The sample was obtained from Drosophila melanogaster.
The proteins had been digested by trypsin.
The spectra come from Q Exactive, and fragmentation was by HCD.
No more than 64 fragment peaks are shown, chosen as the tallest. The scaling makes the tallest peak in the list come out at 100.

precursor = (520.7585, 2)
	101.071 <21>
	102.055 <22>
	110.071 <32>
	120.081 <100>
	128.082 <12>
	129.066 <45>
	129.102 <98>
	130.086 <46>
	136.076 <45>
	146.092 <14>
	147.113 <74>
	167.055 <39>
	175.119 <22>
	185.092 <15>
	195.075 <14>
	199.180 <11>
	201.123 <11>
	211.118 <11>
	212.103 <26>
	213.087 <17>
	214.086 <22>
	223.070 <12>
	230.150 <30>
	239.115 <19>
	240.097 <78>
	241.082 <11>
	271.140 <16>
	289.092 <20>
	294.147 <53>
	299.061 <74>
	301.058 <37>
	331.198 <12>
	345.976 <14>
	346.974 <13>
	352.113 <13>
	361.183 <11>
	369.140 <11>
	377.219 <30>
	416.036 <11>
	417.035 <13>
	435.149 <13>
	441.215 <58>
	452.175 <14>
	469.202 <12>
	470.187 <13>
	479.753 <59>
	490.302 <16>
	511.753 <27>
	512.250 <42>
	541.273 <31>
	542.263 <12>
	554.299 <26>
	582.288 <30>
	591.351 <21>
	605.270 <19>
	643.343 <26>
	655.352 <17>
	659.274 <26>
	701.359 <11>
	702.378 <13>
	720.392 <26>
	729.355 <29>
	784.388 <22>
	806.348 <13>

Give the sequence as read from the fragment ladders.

The neutral mass calculated from the precursor m/z 520.7585 and charge 2+ is 1039.502 Da.

Here is the y series, read from the C-terminus and starting from water plus a proton (19.018):
y1 147.113: +128.095 = K
y2 294.147: +147.034 = M(+15.99)
y3 441.215: +147.068 = F
y4 554.299: +113.084 = L/I
y5 655.352: +101.053 = T
y6 784.388: +129.036 = E
Last y ion to MH+: 256.12 = perhaps Q + Q

Result: <gap 256.12>ETLFM(ox)K, incomplete where a mass is shown. L = Leu or Ile.

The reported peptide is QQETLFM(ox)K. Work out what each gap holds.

QQ weighs 256.117, for the gap of 256.12.
Its calculated mass is 1039.501 Da, and the precursor gives 1039.502.

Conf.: 0.99
Labelled peaks: y1 at 147.113; y2 at 294.147; y3 at 441.215; y4 at 554.299; y5 at 655.352; y6 at 784.388; y1-H2O at 129.102; y1-NH3 at 130.086; y2-CH4SO at 230.150; y3-CH4SO at 377.219; y4-CH4SO at 490.302; y5-CH4SO at 591.351; y6-CH4SO at 720.392; b2-H2O at 239.115; b2-NH3 at 240.097; b3-NH3 at 369.140; b4-H2O at 469.202; b4-NH3 at 470.187; b5-H2O at 582.288; b6-H2O at 729.355; a1 at 101.071; precursor-H2O^2 at 511.753; E immonium at 102.055; F immonium at 120.081